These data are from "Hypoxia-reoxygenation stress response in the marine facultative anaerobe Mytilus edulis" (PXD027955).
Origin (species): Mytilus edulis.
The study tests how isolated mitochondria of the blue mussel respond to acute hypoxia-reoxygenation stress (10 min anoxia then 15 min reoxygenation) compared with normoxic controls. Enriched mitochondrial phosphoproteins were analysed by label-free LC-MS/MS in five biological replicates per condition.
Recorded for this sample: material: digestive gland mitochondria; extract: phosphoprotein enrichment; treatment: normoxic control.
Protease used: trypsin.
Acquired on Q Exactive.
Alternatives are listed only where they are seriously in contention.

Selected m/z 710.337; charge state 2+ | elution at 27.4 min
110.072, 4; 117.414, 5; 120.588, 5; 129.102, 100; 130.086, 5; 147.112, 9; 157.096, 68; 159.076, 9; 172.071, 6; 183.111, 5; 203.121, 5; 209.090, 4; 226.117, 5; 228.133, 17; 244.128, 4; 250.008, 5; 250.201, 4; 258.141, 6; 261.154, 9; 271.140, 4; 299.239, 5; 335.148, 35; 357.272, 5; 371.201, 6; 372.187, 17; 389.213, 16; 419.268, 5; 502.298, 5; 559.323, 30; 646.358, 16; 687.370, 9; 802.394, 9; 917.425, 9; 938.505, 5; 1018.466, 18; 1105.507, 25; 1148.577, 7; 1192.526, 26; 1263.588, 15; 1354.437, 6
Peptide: GVASSTDDQGLQNK, probability 99%
Calculated mass: 1418.6638 Da | Bond coverage: 12 of 13 | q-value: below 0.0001 | Species: Mytilus edulis
Assigned peaks:
129.102 → a2+
157.096 → b2+
559.323 → y5+
1192.526 → y11+
1105.507 → y10+
1018.466 → y9+
372.187 → y3-NH3+
228.133 → b3+
389.213 → y3+
1263.588 → y12+
802.394 → y7+
147.112 → y1+
917.425 → y8+
261.154 → y2+
687.370 → y6+
159.076 → internal AS
258.141 → internal VAS
371.201 → y3-H2O+
502.298 → y4+
130.086 → y1-NH3+
244.128 → y2-NH3+